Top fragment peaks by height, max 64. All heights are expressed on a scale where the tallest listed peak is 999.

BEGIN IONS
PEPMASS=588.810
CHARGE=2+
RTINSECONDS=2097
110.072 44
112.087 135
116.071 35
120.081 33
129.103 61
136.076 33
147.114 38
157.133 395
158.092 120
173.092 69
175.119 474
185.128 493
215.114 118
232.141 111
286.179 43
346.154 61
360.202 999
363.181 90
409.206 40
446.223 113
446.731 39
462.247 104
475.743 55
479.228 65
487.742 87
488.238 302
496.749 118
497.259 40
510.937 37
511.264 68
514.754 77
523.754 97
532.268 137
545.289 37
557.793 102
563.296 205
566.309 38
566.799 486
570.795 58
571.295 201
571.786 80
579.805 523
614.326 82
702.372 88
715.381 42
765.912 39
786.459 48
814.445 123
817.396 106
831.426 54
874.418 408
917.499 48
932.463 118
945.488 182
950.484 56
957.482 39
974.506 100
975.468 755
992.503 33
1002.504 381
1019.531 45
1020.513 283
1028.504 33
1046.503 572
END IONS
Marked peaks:
m/z 175.119: y1 +R
m/z 232.141: y2 +G
m/z 363.181: y3 +M
m/z 462.247: y4 +V
m/z 563.296: y5 +T
m/z 360.202: y6²⁺ +R
m/z 446.223: y8²⁺ +GD
m/z 992.503: y9 +T
m/z 496.749: y9²⁺
m/z 532.268: y10²⁺ +A
m/z 185.128: b2 +IA
m/z 286.179: b3 +T
m/z 614.326: b6 +GDR
m/z 715.381: b7 +T
m/z 814.445: b8 +V
m/z 945.488: b9 +M
m/z 1002.504: b10 +G
m/z 158.092: y1-NH3
m/z 215.114: y2-NH3
m/z 346.154: y3-NH3
m/z 545.289: y5-H2O
m/z 702.372: y6-NH3
m/z 817.396: y7-NH3
m/z 409.206: y7-NH3²⁺
m/z 874.418: y8-NH3
m/z 975.468: y9-NH3
m/z 487.742: y9-H2O²⁺
m/z 488.238: y9-NH3²⁺
m/z 1046.503: y10-NH3
m/z 523.754: y10-NH3²⁺
m/z 157.133: a2
m/z 974.506: a10
m/z 579.805: precursor-H2O²⁺
m/z 173.092: int AT
m/z 112.087: immonium R-NH3
Peptide matches: {"IATGDRTVMGR": 0.99}
Modified residues: none
Chemical formula: C47H85N17O16S
Calculated monoisotopic mass: 1175.6081 Da
Share of listed intensity explained: 77%
Bonds covered: 9 of 10
Cleavage: one end was not made by the enzyme
Order not shown by the fragments: G4-D5

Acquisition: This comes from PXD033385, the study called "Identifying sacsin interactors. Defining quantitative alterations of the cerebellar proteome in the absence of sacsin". Species in the dataset: Homo sapiens and Mus musculus. The proteins underwent trypsin digestion. Peptides were fragmented with HCD.